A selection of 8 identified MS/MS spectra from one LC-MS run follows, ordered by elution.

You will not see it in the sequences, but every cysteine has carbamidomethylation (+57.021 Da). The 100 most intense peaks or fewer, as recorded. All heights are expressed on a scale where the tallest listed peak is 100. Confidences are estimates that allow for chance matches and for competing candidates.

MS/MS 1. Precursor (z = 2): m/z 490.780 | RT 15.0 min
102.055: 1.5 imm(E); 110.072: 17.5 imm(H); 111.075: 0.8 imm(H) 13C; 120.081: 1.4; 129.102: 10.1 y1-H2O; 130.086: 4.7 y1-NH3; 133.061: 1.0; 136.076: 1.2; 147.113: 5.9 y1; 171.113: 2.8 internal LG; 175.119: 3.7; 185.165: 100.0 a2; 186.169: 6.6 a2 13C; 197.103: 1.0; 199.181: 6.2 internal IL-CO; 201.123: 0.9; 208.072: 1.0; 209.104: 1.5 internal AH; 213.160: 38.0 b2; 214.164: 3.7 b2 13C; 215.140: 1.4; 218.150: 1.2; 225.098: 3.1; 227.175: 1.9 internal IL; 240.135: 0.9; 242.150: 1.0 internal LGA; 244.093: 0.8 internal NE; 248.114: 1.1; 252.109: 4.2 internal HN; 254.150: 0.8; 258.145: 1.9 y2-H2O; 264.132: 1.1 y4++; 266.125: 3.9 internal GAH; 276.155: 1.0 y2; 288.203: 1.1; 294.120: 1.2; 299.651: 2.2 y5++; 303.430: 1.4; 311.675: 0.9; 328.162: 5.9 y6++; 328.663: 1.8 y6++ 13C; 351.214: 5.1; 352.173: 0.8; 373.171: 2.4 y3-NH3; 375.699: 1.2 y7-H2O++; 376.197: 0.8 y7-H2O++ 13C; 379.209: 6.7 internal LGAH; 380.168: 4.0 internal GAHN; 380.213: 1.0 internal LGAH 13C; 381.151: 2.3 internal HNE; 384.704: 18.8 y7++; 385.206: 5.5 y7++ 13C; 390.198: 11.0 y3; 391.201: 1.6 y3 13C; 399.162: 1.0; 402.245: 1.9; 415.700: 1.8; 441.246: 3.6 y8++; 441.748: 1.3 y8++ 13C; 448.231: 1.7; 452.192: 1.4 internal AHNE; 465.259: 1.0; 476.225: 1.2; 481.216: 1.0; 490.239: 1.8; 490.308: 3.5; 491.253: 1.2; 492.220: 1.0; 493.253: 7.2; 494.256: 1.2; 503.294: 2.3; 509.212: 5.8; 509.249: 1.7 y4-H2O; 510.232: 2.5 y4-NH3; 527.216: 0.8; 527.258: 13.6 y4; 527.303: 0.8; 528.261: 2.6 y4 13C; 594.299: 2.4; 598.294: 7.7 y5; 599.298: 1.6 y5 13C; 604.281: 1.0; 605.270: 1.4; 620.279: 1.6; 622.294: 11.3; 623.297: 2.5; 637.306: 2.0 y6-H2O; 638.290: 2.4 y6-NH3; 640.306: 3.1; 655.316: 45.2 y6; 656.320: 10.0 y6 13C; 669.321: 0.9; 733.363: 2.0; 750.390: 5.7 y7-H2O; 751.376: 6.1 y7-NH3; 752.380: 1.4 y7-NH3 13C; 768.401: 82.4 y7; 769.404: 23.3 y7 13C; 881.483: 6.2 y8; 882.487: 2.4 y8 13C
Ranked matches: {"VILGAHNEK": "confident"}
Molecular formula: C43H73N13O13
Monoisotopic mass: 979.5451 Da
Share of listed intensity explained: 85%
Bonds covered: 8 of 8
Neutral mass: 979.545 Da

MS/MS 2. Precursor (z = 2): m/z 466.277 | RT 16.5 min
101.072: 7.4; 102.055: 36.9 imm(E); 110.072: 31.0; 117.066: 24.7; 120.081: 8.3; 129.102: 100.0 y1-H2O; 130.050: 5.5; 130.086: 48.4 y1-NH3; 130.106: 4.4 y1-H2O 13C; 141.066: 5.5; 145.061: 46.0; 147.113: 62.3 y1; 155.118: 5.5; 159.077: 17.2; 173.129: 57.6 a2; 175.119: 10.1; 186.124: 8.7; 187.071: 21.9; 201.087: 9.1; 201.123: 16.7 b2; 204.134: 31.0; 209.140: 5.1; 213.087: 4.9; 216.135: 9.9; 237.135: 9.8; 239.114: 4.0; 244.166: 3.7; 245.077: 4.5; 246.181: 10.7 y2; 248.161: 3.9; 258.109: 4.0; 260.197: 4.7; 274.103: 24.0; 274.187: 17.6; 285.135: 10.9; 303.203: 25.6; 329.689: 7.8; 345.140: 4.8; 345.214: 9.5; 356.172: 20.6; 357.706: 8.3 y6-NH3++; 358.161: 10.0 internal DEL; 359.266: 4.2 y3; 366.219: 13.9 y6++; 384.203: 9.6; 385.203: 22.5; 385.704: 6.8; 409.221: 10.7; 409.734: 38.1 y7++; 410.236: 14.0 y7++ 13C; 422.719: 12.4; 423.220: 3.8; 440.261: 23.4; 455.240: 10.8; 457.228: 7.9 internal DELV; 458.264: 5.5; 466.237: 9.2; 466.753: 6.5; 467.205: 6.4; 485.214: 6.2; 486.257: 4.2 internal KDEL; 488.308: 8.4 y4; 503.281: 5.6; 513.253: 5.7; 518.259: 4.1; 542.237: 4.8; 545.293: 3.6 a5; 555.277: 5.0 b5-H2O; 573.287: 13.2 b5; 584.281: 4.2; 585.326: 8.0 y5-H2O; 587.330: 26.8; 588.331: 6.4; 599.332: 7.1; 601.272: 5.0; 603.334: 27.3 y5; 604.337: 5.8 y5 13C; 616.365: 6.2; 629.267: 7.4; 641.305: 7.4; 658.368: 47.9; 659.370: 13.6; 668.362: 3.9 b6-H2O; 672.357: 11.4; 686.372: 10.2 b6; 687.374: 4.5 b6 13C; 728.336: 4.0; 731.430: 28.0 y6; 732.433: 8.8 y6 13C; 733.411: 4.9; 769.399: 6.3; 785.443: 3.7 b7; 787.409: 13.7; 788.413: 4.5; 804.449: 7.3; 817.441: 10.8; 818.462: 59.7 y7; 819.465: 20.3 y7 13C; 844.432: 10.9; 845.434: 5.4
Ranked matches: {"LSKDELVK": "confident"}
Molecular formula: C41H74N10O14
Monoisotopic mass: 930.5386 Da
Share of listed intensity explained: 46%
Bonds covered: 7 of 7
Neutral mass: 930.539 Da

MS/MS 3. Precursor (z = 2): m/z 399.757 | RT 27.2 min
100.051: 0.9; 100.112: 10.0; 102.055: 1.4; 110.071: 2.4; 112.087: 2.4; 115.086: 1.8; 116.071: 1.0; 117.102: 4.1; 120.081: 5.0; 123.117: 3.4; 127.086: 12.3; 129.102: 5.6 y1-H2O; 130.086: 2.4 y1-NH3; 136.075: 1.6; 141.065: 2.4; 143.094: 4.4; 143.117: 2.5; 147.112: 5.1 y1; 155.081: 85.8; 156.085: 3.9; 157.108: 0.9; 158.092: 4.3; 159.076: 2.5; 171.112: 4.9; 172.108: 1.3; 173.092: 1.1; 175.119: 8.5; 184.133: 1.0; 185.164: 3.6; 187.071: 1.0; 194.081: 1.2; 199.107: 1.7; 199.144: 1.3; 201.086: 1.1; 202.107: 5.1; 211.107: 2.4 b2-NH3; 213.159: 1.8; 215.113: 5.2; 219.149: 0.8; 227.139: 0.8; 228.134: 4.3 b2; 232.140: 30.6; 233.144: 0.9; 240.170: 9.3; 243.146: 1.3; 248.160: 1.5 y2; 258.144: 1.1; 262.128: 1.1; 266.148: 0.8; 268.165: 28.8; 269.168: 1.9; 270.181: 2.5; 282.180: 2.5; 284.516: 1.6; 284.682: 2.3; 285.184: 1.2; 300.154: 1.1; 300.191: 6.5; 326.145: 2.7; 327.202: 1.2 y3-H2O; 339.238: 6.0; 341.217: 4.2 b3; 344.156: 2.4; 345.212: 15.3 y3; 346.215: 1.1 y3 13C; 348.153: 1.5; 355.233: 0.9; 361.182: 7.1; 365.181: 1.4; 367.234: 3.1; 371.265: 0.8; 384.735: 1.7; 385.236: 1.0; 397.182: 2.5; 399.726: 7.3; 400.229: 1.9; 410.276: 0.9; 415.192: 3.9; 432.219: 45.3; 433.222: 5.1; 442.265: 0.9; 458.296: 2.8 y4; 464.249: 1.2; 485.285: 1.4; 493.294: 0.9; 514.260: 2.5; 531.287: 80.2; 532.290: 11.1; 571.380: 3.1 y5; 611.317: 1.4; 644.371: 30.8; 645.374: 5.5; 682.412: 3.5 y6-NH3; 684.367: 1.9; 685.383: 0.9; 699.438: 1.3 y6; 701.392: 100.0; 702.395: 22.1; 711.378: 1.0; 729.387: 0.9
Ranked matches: {"VQLLPTK": "fairly confident"}
Molecular formula: C37H67N9O10
Monoisotopic mass: 797.5011 Da
Share of listed intensity explained: 8%
Bonds covered: 6 of 6
Neutral mass: 797.499 Da

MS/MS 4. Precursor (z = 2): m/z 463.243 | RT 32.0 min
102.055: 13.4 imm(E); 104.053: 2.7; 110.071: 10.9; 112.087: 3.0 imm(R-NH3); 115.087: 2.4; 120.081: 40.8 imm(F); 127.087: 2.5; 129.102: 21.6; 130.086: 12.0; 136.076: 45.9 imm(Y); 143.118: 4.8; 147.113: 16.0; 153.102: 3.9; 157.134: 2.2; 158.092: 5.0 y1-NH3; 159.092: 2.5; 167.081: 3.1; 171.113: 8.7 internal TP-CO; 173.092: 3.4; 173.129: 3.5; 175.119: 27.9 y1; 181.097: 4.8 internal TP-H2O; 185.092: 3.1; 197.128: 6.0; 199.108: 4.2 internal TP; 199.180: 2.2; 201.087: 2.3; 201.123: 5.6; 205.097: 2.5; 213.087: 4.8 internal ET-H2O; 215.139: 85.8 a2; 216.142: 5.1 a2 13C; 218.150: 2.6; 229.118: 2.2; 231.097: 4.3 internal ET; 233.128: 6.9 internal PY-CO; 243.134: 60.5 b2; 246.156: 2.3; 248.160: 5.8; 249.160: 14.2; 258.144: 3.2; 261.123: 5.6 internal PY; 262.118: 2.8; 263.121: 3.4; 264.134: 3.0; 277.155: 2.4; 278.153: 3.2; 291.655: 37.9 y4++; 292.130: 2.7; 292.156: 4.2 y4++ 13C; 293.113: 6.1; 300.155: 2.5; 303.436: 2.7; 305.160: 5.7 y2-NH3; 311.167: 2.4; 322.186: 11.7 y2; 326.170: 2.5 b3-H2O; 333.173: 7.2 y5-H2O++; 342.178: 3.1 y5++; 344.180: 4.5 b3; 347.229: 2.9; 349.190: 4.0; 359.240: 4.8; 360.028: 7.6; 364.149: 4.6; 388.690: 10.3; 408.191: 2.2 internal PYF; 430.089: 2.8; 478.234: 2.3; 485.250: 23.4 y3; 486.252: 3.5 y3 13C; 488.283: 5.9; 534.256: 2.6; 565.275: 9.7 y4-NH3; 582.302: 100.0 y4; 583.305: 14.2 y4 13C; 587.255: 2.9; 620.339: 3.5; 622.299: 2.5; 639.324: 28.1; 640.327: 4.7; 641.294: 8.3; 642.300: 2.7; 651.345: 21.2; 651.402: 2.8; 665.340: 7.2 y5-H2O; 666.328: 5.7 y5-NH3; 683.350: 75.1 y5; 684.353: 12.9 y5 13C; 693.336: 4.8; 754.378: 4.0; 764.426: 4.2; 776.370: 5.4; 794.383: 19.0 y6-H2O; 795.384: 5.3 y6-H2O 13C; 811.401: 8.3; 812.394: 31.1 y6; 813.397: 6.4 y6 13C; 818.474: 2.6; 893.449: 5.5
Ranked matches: {"LETPYFR": "confident"}
Molecular formula: C44H64N10O12
Monoisotopic mass: 924.4705 Da
Share of listed intensity explained: 68%
Bonds covered: 6 of 6
Neutral mass: 924.471 Da

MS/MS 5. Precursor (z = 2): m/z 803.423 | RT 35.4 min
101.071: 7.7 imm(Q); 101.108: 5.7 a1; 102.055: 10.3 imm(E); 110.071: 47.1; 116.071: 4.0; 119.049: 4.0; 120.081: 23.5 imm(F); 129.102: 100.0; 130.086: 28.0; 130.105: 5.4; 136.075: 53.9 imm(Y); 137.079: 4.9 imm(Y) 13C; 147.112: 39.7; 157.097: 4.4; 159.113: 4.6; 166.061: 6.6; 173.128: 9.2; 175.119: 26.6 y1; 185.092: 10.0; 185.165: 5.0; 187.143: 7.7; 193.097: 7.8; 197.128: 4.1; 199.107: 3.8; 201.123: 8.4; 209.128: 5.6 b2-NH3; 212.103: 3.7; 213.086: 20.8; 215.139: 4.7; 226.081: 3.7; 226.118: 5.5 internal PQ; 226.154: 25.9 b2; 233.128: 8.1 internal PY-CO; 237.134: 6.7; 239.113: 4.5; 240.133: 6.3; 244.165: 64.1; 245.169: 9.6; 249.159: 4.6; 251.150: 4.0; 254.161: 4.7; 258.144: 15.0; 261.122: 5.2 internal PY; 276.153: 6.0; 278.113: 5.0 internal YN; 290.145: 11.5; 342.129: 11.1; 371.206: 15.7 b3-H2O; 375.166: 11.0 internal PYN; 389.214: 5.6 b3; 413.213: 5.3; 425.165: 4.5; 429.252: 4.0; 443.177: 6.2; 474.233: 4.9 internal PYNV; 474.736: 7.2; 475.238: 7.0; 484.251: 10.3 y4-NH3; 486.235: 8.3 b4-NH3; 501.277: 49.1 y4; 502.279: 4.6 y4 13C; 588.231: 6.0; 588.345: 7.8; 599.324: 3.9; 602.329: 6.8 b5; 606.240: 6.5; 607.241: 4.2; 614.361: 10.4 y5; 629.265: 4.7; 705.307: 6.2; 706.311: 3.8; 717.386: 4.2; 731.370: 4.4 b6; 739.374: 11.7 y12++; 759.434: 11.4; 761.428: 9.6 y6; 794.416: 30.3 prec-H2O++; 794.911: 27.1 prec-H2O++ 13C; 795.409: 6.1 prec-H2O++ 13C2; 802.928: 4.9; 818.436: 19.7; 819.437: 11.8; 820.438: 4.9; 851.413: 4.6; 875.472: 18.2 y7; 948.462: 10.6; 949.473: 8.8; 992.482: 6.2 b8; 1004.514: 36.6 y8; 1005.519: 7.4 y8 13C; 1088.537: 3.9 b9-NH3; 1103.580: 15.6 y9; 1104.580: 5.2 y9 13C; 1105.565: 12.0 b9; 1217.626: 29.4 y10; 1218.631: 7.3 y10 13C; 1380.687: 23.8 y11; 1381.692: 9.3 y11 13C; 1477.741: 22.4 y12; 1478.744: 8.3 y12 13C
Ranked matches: {"KPYNVENFIPQTR": "confident"}
Molecular formula: C73H112N20O21
Monoisotopic mass: 1604.8311 Da
Share of listed intensity explained: 49%
Bonds covered: 10 of 12
Neutral mass: 1604.831 Da

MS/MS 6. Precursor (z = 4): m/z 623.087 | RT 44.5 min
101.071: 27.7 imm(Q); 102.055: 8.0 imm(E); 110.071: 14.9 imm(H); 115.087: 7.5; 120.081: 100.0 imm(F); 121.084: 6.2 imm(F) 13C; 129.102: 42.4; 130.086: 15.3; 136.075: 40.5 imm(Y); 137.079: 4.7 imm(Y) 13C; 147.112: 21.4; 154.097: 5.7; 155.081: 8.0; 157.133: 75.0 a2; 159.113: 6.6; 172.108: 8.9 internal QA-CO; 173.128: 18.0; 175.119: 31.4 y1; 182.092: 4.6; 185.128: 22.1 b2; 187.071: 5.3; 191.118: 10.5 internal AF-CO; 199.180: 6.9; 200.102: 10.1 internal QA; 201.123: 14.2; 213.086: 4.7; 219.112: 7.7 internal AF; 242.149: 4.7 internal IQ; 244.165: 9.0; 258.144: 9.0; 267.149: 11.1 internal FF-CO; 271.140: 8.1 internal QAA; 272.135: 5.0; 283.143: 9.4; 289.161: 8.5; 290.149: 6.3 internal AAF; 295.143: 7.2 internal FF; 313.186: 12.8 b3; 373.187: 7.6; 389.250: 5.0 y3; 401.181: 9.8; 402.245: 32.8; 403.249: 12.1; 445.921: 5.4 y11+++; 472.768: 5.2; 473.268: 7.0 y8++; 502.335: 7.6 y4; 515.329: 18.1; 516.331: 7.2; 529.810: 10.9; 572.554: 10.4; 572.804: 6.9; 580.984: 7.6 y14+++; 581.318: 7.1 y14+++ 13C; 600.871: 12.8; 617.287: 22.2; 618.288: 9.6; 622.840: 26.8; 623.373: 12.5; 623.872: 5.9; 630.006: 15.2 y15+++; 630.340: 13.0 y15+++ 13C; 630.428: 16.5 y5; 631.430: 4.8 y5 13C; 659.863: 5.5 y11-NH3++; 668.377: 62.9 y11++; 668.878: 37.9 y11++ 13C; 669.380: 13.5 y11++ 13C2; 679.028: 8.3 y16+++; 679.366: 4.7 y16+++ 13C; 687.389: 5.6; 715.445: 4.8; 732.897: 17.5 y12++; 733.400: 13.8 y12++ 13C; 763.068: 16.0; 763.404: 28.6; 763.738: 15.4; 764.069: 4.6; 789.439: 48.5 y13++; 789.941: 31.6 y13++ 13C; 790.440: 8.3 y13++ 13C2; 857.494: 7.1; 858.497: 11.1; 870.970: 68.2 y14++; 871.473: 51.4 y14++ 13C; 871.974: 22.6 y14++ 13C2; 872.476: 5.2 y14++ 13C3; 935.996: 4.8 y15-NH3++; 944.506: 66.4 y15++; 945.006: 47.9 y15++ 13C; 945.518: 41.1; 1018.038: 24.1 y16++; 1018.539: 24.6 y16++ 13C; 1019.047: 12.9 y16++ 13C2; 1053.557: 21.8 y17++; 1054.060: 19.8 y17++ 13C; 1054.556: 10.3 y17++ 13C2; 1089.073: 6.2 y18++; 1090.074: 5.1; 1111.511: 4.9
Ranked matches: {"AIQAAFFYLEPRHAEDKLITR": "confident"}
Molecular formula: C115H177N31O31
Monoisotopic mass: 2488.3227 Da
Share of listed intensity explained: 67%
Bonds covered: 14 of 20
Neutral mass: 2488.319 Da

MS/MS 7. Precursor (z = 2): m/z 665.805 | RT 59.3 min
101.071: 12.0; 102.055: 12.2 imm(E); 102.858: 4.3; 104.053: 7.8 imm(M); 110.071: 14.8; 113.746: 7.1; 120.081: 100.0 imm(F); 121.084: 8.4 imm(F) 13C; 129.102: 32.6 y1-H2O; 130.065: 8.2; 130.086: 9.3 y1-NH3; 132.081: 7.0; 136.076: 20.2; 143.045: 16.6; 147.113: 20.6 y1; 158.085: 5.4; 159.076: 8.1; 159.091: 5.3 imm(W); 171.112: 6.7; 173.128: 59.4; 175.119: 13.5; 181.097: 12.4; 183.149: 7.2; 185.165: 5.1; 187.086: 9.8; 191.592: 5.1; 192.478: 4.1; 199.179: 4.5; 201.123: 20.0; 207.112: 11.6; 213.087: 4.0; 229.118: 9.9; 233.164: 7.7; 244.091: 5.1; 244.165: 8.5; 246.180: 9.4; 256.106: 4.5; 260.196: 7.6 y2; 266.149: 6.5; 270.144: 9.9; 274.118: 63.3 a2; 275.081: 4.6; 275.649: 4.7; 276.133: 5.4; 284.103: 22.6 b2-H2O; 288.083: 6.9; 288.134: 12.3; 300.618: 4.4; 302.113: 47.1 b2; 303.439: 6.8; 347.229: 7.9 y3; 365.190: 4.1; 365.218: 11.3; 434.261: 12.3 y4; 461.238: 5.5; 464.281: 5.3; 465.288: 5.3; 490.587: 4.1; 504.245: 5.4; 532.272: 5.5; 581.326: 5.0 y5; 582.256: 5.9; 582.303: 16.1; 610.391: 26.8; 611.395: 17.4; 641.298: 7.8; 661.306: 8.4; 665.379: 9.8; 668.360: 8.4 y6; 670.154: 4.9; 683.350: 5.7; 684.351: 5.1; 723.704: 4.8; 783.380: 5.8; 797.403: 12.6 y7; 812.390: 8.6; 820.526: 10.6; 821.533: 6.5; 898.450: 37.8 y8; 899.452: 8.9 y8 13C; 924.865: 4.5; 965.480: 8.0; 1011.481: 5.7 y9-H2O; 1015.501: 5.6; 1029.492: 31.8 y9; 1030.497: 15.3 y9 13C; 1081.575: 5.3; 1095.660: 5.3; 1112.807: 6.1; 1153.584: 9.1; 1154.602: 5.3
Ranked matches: {"DWMTESFSSLK": "confident"}
Molecular formula: C59H87N13O20S
Monoisotopic mass: 1329.5911 Da
Share of listed intensity explained: 44%
Bonds covered: 9 of 10
Neutral mass: 1329.595 Da

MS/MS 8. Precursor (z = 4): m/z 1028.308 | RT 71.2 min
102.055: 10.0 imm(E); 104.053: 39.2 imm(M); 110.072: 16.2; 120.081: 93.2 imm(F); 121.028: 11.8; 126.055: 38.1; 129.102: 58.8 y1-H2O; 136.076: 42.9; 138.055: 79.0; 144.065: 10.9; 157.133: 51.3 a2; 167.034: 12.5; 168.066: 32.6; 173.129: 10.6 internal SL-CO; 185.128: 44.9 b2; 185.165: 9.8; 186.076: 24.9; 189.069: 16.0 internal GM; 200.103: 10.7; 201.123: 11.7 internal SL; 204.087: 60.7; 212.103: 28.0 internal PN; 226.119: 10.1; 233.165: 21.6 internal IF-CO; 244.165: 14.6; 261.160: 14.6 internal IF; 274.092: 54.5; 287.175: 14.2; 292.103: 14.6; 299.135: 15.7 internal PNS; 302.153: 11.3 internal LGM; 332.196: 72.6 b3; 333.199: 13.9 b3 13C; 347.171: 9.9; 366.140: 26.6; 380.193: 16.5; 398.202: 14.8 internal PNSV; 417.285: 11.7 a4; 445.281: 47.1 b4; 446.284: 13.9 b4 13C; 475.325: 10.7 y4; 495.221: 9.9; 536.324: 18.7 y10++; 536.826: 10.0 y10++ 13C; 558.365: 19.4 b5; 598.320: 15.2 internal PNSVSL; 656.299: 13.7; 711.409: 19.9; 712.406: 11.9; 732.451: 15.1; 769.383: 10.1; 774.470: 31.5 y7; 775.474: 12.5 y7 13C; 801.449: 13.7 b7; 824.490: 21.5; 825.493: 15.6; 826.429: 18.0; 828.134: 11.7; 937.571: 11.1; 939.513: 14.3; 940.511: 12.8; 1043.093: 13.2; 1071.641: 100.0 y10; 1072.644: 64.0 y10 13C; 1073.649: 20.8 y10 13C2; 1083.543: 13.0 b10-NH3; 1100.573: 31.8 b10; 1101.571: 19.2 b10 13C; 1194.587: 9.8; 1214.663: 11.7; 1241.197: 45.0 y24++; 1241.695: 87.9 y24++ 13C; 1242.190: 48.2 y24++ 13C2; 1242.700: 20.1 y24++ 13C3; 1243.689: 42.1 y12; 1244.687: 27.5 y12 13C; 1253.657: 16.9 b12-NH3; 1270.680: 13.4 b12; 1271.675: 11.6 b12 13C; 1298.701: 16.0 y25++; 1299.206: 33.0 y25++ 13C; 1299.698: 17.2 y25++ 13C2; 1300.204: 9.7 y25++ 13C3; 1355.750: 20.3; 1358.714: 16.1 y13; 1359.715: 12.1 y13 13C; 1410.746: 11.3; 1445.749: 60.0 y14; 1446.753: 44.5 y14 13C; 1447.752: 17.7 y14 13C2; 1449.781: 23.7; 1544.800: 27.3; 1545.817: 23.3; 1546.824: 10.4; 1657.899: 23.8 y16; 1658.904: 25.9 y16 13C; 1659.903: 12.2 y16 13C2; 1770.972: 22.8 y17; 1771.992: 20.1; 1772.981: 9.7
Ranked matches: {"AIFILNEANNLGMLDPNSVSLIILVSDGDPTVGELKLSK": "confident"}
Molecular formula: C183H305N45O59S
Monoisotopic mass: 4109.1970 Da
Share of listed intensity explained: 65%
Bonds covered: 17 of 38
Neutral mass: 4109.203 Da

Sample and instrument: The enzyme used for digestion was trypsin. The peptides were measured on Q Exactive HF-X.